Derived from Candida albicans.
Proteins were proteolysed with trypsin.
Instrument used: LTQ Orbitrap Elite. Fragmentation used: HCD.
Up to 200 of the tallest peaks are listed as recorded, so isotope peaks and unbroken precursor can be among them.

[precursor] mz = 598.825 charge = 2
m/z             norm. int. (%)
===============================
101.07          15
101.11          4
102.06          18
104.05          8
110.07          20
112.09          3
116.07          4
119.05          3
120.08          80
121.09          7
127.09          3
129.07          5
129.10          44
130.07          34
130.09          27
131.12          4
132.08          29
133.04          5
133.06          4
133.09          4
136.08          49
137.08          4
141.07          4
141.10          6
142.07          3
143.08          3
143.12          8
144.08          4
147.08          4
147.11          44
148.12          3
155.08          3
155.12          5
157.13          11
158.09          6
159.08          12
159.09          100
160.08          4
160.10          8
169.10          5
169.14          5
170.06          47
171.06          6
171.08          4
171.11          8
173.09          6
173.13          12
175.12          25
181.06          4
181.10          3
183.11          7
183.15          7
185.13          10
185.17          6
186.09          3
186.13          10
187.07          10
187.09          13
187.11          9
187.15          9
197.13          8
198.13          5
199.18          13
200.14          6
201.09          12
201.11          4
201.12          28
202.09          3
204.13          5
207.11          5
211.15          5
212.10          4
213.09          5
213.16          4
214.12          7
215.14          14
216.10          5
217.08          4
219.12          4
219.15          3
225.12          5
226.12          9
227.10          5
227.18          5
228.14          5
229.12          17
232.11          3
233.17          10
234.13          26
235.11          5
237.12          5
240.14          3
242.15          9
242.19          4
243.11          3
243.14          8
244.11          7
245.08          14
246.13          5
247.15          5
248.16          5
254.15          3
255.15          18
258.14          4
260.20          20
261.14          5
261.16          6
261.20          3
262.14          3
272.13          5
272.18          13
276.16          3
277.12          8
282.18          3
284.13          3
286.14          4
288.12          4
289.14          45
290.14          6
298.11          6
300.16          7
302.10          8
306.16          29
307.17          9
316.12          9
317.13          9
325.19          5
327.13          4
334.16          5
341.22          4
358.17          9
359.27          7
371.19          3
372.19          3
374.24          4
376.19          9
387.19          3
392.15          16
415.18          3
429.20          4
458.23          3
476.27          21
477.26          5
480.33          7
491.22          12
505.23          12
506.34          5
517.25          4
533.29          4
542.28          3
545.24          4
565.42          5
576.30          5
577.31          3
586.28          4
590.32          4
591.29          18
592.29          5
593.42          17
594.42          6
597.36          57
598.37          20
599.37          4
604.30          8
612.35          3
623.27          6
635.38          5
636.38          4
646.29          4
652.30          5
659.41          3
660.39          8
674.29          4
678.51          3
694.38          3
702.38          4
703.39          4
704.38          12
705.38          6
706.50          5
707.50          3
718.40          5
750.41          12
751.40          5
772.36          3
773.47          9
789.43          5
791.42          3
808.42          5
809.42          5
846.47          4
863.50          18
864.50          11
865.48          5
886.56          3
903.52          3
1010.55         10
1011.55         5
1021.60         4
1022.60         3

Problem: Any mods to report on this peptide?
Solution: No modifications to list.

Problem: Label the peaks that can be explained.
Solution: 147.11 y1+; 260.20 y2+; 359.27 y3+; 506.34 y4+; 635.38 y5+; 750.41 y6+; 863.50 y7+; 1010.55 y8+; 334.16 b2+; 129.10 y1-H2O+; 130.09 y1-NH3+; 242.19 y2-H2O+; 846.47 y7-NH3+; 306.16 a2+; 590.32 p-NH3++; 358.17 LDE internal; 376.19 FLD internal; 392.15 DEF internal; 491.22 DEFV internal; 505.23 FLDE internal; 101.11 imm(K); 102.06 imm(E); 120.08 imm(F); 159.09 imm(W); 121.09 imm(F) M+1; 148.12 y1+ M+1; 160.10 imm(W) M+1; 261.20 y2+ M+1; 307.17 a2+ M+1; 636.38 y5+ M+1; 864.50 y7+ M+1; 1011.55 y8+ M+1

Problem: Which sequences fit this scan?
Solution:
1. WFLDEFVIK - 99%

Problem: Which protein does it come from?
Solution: Pyridoxal 5'-phosphate synthase glutaminase subunit (SNO1, A0A1D8PCS7), residues 231 to 239.

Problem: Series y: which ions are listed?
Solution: y1, y2, y3, y4, y5, y6, y7 and y8.

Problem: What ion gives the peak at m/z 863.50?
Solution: Ion y7+ is the peak at m/z 863.50: the last 7 residues (LDEFVIK), charge 1+.